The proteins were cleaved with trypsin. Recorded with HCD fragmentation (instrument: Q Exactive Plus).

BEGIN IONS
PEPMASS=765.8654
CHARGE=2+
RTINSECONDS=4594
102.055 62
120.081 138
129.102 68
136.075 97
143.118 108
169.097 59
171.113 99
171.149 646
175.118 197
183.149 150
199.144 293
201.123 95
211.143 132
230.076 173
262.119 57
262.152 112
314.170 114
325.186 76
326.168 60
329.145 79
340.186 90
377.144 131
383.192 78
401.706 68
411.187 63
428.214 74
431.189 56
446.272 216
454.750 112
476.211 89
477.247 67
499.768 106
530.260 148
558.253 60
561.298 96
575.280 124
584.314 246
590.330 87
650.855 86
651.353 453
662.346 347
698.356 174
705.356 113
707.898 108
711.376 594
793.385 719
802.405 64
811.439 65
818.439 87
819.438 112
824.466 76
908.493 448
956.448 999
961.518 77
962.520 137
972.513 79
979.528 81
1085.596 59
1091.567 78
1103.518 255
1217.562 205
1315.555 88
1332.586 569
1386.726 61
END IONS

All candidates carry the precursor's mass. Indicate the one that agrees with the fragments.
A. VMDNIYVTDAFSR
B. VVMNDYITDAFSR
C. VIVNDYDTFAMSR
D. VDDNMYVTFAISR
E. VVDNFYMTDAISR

Option E: VVDNFYMTDAISR.

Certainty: confident
What each peak is: 175.118 y1 | 262.152 y2 | 446.272 y4 | 561.298 y5 | 662.346 y6 | 793.385 y7 | 956.448 y8 | 1103.518 y9 | 1217.562 y10 | 1332.586 y11 | 199.144 b2 | 314.170 b3 | 428.214 b4 | 575.280 b5 | 1315.555 y11-NH3 | 411.187 b4-NH3 | 558.253 b5-NH3 | 171.149 a2 | 201.123 internal IS | 230.076 internal DN | 262.119 internal NF | 329.145 internal VDN | 377.144 internal DNF | 476.211 internal VDNF | 120.081 imm(F) | 136.075 imm(Y)
Probably co-isolated: DLPIEHIPGPEGVR, 2+, precursor 764.91. Ions: 326.168 b3 | 705.356 b6 | 711.376 y7 | 818.439 b7 | 824.466 y8 | 961.518 y9 | 972.513 b9